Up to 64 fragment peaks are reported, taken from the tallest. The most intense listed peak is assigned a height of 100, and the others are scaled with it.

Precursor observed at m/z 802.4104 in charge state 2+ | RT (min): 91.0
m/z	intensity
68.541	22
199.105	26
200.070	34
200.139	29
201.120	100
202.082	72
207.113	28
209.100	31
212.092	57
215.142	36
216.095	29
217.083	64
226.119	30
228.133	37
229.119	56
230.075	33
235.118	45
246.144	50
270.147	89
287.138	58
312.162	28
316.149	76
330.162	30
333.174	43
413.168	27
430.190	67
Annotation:
246.14  y2 +NL
333.17  y3 +S
201.12  b2 +SL
316.15  b3 +D
430.19  b4 +N
228.13  y2-H2O
229.12  y2-NH3
413.17  b4-NH3
330.16  internal LSE
ID: SLDNISQALSELSNL
ID confidence: 0.75

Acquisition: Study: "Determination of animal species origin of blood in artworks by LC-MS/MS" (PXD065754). Recorded for this sample: extract: tryptic peptide digest. Proteolysis: trypsin. Note that the instrument was timsTOF HT.